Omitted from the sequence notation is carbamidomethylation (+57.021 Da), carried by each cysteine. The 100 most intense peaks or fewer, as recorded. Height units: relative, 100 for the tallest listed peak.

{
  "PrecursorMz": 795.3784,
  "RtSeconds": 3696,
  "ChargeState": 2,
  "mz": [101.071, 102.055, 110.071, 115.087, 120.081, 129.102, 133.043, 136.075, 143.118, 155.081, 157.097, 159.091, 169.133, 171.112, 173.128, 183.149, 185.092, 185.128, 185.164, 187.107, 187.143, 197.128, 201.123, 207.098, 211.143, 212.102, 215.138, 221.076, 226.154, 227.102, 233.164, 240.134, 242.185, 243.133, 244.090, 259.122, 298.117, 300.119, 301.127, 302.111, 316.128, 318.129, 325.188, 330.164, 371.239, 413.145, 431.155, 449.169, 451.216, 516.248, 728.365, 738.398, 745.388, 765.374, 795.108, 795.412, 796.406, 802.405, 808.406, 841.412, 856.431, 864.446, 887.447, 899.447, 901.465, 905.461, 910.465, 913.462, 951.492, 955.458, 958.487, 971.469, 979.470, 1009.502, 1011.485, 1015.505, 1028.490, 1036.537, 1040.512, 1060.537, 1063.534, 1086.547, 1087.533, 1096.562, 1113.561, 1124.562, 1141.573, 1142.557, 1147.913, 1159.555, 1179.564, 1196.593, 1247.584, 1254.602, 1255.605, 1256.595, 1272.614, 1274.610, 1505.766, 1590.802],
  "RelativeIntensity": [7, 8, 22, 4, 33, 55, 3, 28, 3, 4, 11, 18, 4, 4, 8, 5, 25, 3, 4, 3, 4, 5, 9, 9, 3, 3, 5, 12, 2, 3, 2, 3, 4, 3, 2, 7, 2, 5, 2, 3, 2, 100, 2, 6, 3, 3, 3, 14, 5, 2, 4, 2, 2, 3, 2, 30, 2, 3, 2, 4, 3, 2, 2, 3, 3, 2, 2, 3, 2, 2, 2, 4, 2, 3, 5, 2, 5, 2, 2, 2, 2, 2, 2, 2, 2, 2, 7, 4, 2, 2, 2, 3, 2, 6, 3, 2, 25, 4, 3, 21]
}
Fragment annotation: 318.129 y3, 1272.614 b11, 159.091 imm W, 449.169 y4, 221.076 y2, 102.055 imm E, 1141.573 b10, 1254.602 b11-H2O, 1028.490 b9, 300.119 y3-H2O, 971.469 b8, 242.185 b2, 728.365 b6, 1255.605 b11-H2O+i, 431.155 y4-H2O, 301.127 int GWG, 244.090 int GEG
Leading candidate: LKNWGEGWGLMPSD (confidence 99%)
PTMs: none; Chemical formula: C72H104N18O21S; Error: +4.9 ppm; Share of listed intensity explained: 33%; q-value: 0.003; Source protein: Alpha-amylase 1 (Amy1, P00687); Position in protein: 292-305; Observed mass: 1588.742 Da

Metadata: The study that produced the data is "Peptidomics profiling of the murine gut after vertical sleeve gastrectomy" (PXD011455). Sample from Mus musculus. Conditions of this sample: extract: 80% acetonitrile supernatant, HLB solid phase extraction, reduced and alkylated peptides. No protease was added before measurement. Instrument | Q Exactive.